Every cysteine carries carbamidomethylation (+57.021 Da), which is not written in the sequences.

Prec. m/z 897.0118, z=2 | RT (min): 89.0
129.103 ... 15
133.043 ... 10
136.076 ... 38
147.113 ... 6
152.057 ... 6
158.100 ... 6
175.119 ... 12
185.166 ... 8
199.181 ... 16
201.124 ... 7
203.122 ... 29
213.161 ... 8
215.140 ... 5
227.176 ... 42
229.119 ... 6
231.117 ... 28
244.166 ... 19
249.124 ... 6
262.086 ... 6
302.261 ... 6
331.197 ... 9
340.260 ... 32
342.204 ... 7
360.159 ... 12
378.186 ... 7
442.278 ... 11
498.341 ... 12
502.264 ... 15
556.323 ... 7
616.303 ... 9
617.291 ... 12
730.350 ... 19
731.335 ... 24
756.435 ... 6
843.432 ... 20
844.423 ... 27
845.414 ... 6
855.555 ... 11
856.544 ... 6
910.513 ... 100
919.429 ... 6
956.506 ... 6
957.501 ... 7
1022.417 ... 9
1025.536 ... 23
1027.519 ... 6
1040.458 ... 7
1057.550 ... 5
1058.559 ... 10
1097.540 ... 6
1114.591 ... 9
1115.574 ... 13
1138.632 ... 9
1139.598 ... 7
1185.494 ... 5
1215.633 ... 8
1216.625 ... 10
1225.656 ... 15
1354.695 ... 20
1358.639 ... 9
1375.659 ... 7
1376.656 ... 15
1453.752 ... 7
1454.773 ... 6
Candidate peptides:
#1 LLLVESLDPGSINPIGR [99%]
Modified residues: none; Formula: C80H137N21O25; Calculated monoisotopic mass: 1792.0094 Da; Error: -0.2 ppm; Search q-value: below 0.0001; Species: Ectocarpus siliculosus
Ion assignments: 910.513 y9 | 227.176 b2 | 340.260 b3 | 1025.536 y10 | 1354.695 y13 | 199.181 a2 | 1225.656 y12 | 175.119 y1 | 442.278 y4 | 1138.632 y11 | 1453.752 y14 | 556.323 y5 | 342.204 int LVE | 756.435 y7
Likely interfering peptide: MVFTSSADGGSYICTGTLLNNGNSPK, 3+, precursor 897.75. Ions: 147.113 y1 | 231.117 b2 | 244.166 y2 | 331.197 y3 | 378.186 b3 | 502.264 y5 | 616.303 y6 | 730.350 y7 | 843.432 y8 | 1114.591 y11 | 1215.633 y12 | 1375.659 y13

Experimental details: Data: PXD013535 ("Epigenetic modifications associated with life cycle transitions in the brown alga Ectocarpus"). The biological material was derived from Ectocarpus siliculosus. The protease used was trypsin. MS2 spectra: HCD, acquired on Q Exactive HF-X.